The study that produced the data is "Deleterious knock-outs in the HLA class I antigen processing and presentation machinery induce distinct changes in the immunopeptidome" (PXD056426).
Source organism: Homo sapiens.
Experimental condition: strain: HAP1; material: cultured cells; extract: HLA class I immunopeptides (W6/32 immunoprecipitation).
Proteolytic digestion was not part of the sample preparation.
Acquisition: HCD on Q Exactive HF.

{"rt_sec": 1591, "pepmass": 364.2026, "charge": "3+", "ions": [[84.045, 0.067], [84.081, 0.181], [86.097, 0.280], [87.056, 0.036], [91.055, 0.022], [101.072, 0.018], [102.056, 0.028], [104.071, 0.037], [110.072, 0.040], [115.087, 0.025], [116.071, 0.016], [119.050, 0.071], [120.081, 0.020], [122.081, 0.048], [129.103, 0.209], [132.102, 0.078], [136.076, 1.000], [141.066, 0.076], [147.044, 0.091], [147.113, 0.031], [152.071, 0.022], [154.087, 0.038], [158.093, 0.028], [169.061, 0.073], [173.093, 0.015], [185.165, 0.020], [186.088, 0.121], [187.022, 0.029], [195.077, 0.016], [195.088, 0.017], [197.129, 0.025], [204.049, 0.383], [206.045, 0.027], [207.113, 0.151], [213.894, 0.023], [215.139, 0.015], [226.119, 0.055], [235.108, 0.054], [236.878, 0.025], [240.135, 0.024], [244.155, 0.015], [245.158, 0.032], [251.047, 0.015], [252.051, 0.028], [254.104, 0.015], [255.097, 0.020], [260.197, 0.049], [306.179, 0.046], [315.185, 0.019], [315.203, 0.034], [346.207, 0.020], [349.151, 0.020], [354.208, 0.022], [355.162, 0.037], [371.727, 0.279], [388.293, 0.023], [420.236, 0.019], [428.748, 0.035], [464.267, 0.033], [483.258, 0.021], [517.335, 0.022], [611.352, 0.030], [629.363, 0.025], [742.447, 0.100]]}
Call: YANPQEKKL
How sure: high
Precursor mass error: +3.8 ppm; Explained intensity: 62%; Bond coverage: 7 of 8; From protein: Semaphorin-3E (SEMA3E, O15041); Precursor neutral mass: 1089.586 Da
Identified fragments:
mz,ion
84.045,immonium E-H2O
84.081,immonium K-NH3
86.097,immonium L/I
87.056,immonium N
101.072,immonium Q
102.056,immonium E
132.102,y1
136.076,immonium Y
158.093,AN-CO internal
186.088,AN internal
207.113,a2
226.119,PQ internal
235.108,b2
260.197,y2
349.151,b3
355.162,PQE internal
371.727,y6²⁺
388.293,y3
420.236,y7-NH3²⁺
428.748,y7²⁺
464.267,y8²⁺
483.258,PQEK internal
517.335,y4
611.352,PQEKK internal
742.447,y6